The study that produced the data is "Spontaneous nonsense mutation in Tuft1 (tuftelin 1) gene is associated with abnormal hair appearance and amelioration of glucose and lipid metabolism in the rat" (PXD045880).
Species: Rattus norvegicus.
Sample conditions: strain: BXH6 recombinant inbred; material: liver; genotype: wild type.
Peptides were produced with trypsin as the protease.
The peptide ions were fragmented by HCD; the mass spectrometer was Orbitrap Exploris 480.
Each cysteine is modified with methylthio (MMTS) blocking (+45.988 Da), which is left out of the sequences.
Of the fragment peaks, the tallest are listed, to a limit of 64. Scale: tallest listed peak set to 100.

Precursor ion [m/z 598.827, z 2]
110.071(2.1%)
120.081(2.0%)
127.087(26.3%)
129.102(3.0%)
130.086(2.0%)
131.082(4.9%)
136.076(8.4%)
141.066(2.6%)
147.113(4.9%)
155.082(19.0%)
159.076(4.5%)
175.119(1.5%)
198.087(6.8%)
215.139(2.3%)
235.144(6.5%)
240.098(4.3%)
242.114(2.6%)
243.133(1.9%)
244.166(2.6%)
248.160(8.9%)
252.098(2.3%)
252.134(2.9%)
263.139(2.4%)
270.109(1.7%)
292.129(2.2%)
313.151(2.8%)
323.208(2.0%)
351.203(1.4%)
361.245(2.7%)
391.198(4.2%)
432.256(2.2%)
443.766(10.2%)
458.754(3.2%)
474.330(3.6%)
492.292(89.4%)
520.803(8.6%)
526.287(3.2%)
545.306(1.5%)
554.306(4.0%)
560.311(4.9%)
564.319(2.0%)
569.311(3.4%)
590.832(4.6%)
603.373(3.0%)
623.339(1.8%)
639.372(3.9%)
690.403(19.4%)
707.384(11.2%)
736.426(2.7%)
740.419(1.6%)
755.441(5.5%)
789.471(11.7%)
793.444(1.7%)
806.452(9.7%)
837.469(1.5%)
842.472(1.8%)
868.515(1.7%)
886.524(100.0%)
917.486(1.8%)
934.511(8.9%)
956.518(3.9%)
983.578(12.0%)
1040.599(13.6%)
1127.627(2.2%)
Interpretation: VYQVFQSVAR
Confidence: very likely
Modified residues: none
Molecular formula: C55H85N15O15
Intensity explained: 13%
Backbone bonds with an ion: 6 of 9
Measured neutral mass: 1195.639 Da
Stretches of unproven order: V1-Y2, S7-A9
Labelled peaks:
- 120.081: imm. F
- 136.076: imm. Y
- 175.119: y1
- 235.144: a2
- 263.139: b2
- 391.198: b3
- 432.256: y4
- 458.754: y8-H2O++
- 560.311: y5
- 707.384: y6
- 806.452: y7
- 917.486: y8-NH3
- 934.511: y8